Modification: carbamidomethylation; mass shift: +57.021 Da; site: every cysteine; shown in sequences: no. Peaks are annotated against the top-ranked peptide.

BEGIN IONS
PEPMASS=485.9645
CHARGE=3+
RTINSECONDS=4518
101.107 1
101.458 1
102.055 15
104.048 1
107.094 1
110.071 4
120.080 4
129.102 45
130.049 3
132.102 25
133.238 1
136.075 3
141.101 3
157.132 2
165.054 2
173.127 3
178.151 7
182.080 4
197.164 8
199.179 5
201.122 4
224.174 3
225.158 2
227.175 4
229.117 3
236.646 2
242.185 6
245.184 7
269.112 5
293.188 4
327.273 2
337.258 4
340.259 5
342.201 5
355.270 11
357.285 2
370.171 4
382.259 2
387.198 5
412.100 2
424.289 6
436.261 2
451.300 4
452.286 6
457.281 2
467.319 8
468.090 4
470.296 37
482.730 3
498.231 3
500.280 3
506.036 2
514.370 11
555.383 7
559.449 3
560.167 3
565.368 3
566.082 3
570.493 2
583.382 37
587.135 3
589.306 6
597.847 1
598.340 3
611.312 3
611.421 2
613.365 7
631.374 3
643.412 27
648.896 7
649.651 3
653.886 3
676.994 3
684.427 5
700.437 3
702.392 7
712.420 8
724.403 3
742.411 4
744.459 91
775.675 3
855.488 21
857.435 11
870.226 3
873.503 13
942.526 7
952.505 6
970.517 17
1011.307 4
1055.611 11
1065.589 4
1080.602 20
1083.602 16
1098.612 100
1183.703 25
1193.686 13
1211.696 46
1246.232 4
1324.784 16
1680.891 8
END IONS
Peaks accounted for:
mz,ion
101.107,a1
102.055,E immonium
132.102,y1
201.122,internal LD-CO
224.174,b2-H2O
225.158,b2-NH3
227.175,y2-H2O
229.117,internal LD
242.185,b2
245.184,y2
327.273,a3
337.258,b3-H2O
340.259,y3-H2O
342.201,internal LLD
355.270,b3
387.198,internal TER
452.286,b4-H2O
470.296,b4
500.280,internal TERI
514.370,y4
555.383,a5
565.368,b5-H2O
583.382,b5
643.412,y5
653.886,b11-H2O++
684.427,a6
712.420,b6
744.459,y6
855.488,y7-H2O
873.503,y7
1080.602,b9-H2O
1083.602,y9-H2O
1098.612,b9
1183.703,a10
1193.686,b10-H2O
1211.696,b10
1324.784,b11
First choice: KLLDLETERILL [0.99]
Calculated mass: 1454.8708 Da | Matched intensity: 67% | Observed mass: 1454.872 Da

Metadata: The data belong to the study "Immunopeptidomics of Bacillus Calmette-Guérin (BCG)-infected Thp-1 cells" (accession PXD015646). The study looks for mycobacterial peptides presented by HLA molecules on THP-1 macrophages infected with BCG, to find new tuberculosis vaccine antigens. HLA class I (W6/32) peptides were eluted from infected cells under several conditions (live or heat-killed BCG, with or without IFN-gamma plus anti-IL10, harvested at 1 or 7 days). Each sample was split into two HPLC fraction pools. Conditions of this sample: organism: Homo sapiens infected with Mycobacterium bovis BCG; strain: THP-1; material: macrophage-like cells (PMA-differentiated); treatment: infection with BCG-GFP; extract: HLA class I-bound peptides (W6/32 immunoprecipitation); fraction: pooled even HPLC fractions. Measurement was carried out with no protease digestion. Tandem mass spectra were obtained on Orbitrap Fusion Lumos.